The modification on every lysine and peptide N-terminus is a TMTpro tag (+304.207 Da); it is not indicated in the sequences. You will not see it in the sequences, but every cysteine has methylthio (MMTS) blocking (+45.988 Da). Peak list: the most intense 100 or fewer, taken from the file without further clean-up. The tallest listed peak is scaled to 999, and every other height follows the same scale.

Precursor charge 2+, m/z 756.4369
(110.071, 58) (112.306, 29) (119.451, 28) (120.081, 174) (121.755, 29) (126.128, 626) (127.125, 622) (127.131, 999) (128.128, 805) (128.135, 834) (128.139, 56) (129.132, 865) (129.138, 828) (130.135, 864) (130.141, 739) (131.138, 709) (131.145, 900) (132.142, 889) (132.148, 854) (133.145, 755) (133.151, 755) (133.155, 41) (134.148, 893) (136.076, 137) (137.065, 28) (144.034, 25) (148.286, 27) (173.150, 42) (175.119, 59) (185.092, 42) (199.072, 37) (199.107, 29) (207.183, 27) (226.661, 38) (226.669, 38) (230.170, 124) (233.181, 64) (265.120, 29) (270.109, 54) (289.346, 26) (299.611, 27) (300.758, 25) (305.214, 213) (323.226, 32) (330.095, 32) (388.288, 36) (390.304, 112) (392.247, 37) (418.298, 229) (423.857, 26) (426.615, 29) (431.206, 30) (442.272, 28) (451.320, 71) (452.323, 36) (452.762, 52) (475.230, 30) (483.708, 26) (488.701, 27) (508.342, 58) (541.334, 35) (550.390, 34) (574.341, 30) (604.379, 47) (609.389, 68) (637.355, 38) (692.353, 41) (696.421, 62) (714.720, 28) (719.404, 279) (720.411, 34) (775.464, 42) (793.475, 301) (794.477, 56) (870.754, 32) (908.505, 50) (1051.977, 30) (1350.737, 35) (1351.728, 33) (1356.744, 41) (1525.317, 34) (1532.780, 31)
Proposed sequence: LWDPSTGK
Confidence: very high
Lower-ranked matches: none found
Modified residues: only the fixed ones
Formula: C57[13C]14H112N12[15N]4O19
Calculated monoisotopic mass: 1510.8641 Da
Mass error: -3.2 ppm
Matched intensity: 88%
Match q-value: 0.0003
Source protein: Notchless protein homolog 1 (NLE1, Q9NVX2)
Protein positions: 182-189
Measured neutral mass: 1510.859 Da
Ion assignments:
* 451.320 = y1
* 508.342 = y2
* 609.389 = y3
* 696.421 = y4
* 793.475 = y5
* 908.505 = y6
* 418.298 = b1
* 604.379 = b2
* 719.404 = b3
* 775.464 = y5-18
* 390.304 = a1
* 305.214 = whole tag
* 126.128 = reporter ion
* 127.125 = reporter ion
* 127.131 = reporter ion
* 128.128 = reporter ion
* 128.135 = reporter ion
* 128.139 = reporter ion
* 129.132 = reporter ion
* 129.138 = reporter ion
* 130.135 = reporter ion
* 130.141 = reporter ion
* 131.138 = reporter ion
* 131.145 = reporter ion
* 132.142 = reporter ion
* 132.148 = reporter ion
* 133.145 = reporter ion
* 133.151 = reporter ion
* 133.155 = reporter ion
* 134.148 = reporter ion
* 452.323 = y1+i
* 720.411 = b3+i
* 794.477 = y5+i

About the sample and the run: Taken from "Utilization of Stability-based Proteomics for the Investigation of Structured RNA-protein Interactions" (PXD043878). The analysed material came from Homo sapiens. Conditions of this sample: strain: LNCaP; material: nuclear lysate. Proteins were digested with trypsin. Instrument: Orbitrap Exploris 480; fragmentation: HCD.